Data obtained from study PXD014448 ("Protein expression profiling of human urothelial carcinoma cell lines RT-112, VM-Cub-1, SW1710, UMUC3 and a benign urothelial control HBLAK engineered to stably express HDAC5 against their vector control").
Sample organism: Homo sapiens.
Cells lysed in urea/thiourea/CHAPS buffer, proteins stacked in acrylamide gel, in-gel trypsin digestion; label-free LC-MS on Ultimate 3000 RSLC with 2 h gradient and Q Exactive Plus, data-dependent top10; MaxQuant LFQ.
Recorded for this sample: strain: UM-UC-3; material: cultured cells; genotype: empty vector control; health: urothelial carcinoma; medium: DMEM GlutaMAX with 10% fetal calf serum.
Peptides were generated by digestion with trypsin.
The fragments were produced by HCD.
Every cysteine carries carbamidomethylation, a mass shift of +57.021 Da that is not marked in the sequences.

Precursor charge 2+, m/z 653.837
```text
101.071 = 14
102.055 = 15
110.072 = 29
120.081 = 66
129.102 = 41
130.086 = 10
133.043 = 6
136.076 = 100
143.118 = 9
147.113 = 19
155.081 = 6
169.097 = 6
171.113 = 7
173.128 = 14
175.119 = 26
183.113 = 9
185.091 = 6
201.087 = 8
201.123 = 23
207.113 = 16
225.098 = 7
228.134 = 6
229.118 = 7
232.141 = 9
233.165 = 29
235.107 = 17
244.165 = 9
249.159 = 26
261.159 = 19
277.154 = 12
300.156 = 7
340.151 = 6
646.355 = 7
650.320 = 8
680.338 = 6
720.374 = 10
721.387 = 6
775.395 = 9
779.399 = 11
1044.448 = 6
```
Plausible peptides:
  EVEAVVYLGDGR, 0.90
Modifications: none
Share of listed intensity explained: 32%
Protein's organism: Homo sapiens
Precursor neutral mass: 1305.659 Da
Residues the ladder does not order: E1-V2, E3-V5, Y7-D10
Labelled peaks:
```text
101.071 = 14 (?)
102.055 = 15 (a1)
110.072 = 29 (?)
120.081 = 66 (?)
129.102 = 41 (?)
130.086 = 10 (?)
133.043 = 6 (?)
136.076 = 100 (imm(Y))
143.118 = 9 (?)
147.113 = 19 (?)
155.081 = 6 (?)
169.097 = 6 (?)
171.113 = 7 (?)
173.128 = 14 (?)
175.119 = 26 (y1)
183.113 = 9 (?)
185.091 = 6 (?)
201.087 = 8 (?)
201.123 = 23 (a2)
207.113 = 16 (?)
225.098 = 7 (?)
228.134 = 6 (?)
229.118 = 7 (b2)
232.141 = 9 (y2)
233.165 = 29 (?)
235.107 = 17 (?)
244.165 = 9 (?)
249.159 = 26 (?)
261.159 = 19 (?)
277.154 = 12 (?)
300.156 = 7 (int(VEA))
340.151 = 6 (b3-18)
646.355 = 7 (?)
650.320 = 8 (?)
680.338 = 6 (y6)
720.374 = 10 (?)
721.387 = 6 (?)
775.395 = 9 (?)
779.399 = 11 (y7)
1044.448 = 6 (?)
```